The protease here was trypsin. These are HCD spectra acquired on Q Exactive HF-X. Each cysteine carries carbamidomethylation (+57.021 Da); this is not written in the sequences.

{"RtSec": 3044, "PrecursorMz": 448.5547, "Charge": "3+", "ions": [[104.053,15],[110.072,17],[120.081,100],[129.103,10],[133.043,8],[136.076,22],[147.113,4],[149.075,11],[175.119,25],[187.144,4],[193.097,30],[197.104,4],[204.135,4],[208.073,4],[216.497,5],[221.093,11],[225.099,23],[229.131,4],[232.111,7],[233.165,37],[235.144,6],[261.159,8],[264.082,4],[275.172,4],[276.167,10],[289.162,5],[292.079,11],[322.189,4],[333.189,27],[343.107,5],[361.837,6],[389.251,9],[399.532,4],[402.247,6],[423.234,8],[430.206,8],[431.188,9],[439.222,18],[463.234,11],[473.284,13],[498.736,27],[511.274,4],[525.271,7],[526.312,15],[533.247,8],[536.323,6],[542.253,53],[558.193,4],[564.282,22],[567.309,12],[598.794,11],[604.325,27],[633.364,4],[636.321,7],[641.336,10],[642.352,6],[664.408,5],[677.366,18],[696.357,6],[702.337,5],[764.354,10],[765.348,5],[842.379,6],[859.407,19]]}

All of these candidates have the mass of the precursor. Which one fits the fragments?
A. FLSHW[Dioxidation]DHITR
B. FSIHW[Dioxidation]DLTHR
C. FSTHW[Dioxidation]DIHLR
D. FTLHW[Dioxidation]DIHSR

Chosen: A (FLSHW[Dioxidation]DHITR). Matching b and y ions: 11 for A, 7 for B, 2 for C and 2 for D.

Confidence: probable
Peak identities: 175.119 [y1+]; 276.167 [y2+]; 389.251 [y3+]; 526.312 [y4+]; 641.336 [y5+]; 859.407 [y6+]; 430.206 [y6++]; 498.736 [y7++]; 542.253 [y8++]; 361.837 [y8+++]; 598.794 [y9++]; 399.532 [y9+++]; 261.159 [b2+]; 842.379 [y6-NH3+]; 533.247 [y8-H2O++]; 233.165 [a2+]; 197.104 [int(SH-CO)]; 225.099 [int(SH)]; 558.193 [int(SHW[Dioxidation]D)]; 110.072 [imm. H]; 120.081 [imm. F]